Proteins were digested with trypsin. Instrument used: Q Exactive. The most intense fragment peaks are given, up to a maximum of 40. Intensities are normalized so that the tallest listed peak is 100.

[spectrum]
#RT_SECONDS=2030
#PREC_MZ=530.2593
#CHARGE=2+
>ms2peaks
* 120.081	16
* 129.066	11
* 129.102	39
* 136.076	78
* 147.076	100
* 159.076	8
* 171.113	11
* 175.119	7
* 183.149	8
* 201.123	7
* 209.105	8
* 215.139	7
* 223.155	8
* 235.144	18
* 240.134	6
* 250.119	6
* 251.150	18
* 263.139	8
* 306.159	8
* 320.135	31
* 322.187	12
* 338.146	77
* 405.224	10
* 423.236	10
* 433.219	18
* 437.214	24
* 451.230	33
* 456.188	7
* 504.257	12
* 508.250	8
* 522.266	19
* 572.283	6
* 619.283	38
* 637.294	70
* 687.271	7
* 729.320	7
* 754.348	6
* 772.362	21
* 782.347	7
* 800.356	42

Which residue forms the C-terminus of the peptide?
Alanine, i.e. A.

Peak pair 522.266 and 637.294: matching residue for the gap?
The gap equals 115.028 and corresponds to aspartate (D), which has a residue mass of 115.027.

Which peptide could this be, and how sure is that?
EAHLADYLGA (prob. 0.99)

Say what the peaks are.
  129.066 y2-H2O
  136.076 immonium Y
  147.076 y2
  171.113 int. LG
  209.105 int. AH
  223.155 int. HL-CO
  251.150 int. HL
  320.135 b3-H2O
  322.187 int. AHL
  338.146 b3
  423.236 a4
  433.219 b4-H2O
  437.214 int. HLAD
  451.230 b4
  504.257 b5-H2O
  522.266 b5
  619.283 b6-H2O
  637.294 b6
  772.362 a7
  782.347 b7-H2O
  800.356 b7

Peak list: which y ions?
y2.

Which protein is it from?
60S ribosomal protein L6 (AA0117_g6467, A0A177DLR6, Alternaria alternata), residues 181 to 190.

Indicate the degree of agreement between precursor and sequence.
Theory gives m/z 530.2589; the error is then +0.7 ppm.

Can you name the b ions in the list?
b3, b4, b5, b6 and b7.